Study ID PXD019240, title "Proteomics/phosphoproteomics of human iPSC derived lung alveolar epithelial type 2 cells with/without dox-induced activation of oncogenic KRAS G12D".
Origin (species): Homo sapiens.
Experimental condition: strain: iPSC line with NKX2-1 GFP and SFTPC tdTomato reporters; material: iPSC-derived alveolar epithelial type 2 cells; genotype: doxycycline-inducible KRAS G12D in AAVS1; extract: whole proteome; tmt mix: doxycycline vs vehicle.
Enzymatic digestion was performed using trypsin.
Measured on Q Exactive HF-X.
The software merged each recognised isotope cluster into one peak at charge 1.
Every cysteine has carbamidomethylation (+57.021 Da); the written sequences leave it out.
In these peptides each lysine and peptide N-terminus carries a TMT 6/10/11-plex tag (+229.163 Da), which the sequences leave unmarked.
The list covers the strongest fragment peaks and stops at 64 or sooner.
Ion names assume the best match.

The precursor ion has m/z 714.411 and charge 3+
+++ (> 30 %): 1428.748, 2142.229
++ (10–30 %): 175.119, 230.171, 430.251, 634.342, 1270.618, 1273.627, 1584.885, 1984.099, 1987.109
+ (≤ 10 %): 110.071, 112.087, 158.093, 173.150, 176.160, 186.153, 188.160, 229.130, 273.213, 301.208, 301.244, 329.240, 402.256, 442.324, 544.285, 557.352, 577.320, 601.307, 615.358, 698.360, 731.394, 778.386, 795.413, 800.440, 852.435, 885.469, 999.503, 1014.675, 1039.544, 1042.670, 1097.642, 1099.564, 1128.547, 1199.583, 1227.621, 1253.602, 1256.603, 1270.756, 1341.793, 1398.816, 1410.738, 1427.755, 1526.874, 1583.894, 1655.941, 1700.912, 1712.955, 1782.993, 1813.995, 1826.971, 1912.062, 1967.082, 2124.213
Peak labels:
175.119 → y(1) +R
615.358 → y(7)
800.440 → y(9) +GQ
1099.564 → y(14)
1227.621 → y(16) +GA
1584.885 → y(17) +K
329.240 → b(1) +V
442.324 → b(2) +I
557.352 → b(3) +D
1042.670 → b(6) +KGA
1270.756 → b(10)
1341.793 → b(11) +A
1398.816 → b(12) +G
1526.874 → b(13) +Q
1583.894 → b(14) +G
1782.993 → b(17) +AGA
158.093 → y(1)-NH3
229.130 → y(2)-NH3
301.244 → a(1)
1014.675 → a(6)
112.087 → imm. R-NH3
230.171 → cleaved tag
ID: VIDKGAGGGGAGQGAGALAR (prob. 0.99)
Bonds covered: 12 of 19 | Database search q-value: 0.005 | Protein match: Chromobox protein homolog 6 (CBX6, O95503) | Position in protein: 180-199 | Taxon: Homo sapiens | Observed mass: 2140.211 Da